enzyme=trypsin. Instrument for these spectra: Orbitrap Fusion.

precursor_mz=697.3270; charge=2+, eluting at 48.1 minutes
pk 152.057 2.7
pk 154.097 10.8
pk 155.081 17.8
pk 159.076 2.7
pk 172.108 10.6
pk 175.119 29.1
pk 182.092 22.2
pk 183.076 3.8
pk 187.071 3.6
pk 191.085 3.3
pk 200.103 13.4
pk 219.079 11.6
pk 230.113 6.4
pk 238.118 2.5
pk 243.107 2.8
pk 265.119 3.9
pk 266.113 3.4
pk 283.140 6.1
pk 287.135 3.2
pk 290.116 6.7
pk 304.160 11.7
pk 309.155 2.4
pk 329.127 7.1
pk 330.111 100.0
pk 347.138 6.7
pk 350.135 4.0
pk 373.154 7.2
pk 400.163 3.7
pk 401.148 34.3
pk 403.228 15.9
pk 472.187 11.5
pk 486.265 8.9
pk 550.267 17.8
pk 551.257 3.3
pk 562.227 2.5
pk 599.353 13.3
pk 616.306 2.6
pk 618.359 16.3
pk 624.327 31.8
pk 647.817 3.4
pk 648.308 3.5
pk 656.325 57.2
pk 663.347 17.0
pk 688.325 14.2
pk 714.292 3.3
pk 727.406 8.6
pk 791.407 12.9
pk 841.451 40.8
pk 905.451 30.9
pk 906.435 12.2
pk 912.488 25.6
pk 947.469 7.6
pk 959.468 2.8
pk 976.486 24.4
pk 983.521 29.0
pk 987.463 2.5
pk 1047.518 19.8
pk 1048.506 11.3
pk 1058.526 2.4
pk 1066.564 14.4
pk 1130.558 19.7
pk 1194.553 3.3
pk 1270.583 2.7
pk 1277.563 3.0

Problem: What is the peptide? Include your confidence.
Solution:
1. QAM(ox)AANQLM(ox)VER [high]

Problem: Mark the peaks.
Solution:
m/z 330.111: b3-NH3
m/z 841.451: y7-CH4SO
m/z 401.148: b4-NH3
m/z 905.451: y7
m/z 175.119: y1
m/z 983.521: y9-CH4SO
m/z 912.488: y8-CH4SO
m/z 976.486: y8
m/z 182.092: b2-H2O
m/z 1047.518: y9
m/z 1130.558: y10-CH4SO
m/z 550.267: y4
m/z 663.347: y5
m/z 403.228: y3
m/z 688.325: prec-H2O++
m/z 200.103: b2
m/z 599.353: y5-CH4SO
m/z 791.407: y6
m/z 304.160: y2
m/z 219.079: int(AM(ox))
m/z 472.187: b5-NH3
m/z 172.108: a2
m/z 486.265: y4-CH4SO
m/z 727.406: y6-CH4SO
m/z 329.127: b3-H2O
m/z 347.138: b3
m/z 290.116: int(AM(ox)A)
m/z 283.140: b3-CH4SO
m/z 183.076: b2-NH3
m/z 400.163: b4-H2O
m/z 714.292: b7-NH3
m/z 1194.553: y10
m/z 191.085: int(AM(ox)-CO)
m/z 287.135: y2-NH3
m/z 243.107: int(NQ)
m/z 959.468: y8-NH3

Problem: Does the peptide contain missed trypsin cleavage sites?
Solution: The peptide contains none.